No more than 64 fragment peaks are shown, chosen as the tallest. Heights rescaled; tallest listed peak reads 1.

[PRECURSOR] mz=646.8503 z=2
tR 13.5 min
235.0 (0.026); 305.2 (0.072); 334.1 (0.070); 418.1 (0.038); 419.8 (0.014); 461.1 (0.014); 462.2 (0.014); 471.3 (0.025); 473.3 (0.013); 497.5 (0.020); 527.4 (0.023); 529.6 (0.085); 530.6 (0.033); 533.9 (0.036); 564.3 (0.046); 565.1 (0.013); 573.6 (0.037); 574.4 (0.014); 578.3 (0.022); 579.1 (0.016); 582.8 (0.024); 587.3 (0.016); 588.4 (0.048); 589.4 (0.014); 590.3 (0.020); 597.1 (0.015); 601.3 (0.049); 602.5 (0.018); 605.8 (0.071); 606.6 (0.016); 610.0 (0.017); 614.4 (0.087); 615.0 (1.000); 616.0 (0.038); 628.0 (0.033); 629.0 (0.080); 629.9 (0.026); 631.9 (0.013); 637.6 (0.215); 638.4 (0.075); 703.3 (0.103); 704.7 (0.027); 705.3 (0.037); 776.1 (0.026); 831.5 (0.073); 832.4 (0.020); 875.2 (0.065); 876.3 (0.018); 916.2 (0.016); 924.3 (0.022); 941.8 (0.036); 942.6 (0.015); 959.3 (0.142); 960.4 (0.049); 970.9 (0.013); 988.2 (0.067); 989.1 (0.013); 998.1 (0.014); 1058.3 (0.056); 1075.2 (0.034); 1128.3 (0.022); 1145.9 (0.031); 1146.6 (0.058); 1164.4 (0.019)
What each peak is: y3 +SAK 305.2 | y4 +L 418.1 | y6 +AV 588.4 | y7 +D 703.3 | y8 +K 831.5 | y9 +Q 959.3 | b2 +M(ox)S 235.0 | b3 +V 334.1 | b6 +QKD 705.3 | b7 +A 776.1 | b8 +V 875.2 | b11 +LSA 1146.6 | p-H2O^2 637.6 | y6 iso1 589.4 | y8 iso1 832.4 | b8 iso1 876.3
Ranking:
- M(ox)SVQKDAVLSAK [99%]
Mods: oxidation on M1; Elemental formula: C54H97N15O19S; Theoretical neutral mass: 1291.6806 Da; Error: +4.2 ppm; Explained intensity: 29%; Cleavages seen: 9 of 11; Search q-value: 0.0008; Species: Trichococcus patagoniensis; Measured neutral mass: 1291.686 Da

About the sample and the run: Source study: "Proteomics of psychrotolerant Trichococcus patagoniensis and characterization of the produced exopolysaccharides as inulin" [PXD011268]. Organism of origin: Trichococcus patagoniensis. Recorded for this sample: strain: DSM 18806T; material: cells; treatment: growth at 0 °C; extract: French press lysate, in-gel tryptic digest; fraction: gel slice a. The proteins were cleaved with trypsin. How were the spectra acquired? On LTQ Orbitrap, using CID. Low-resolution MS/MS; allow 0.5 m/z on fragment masses.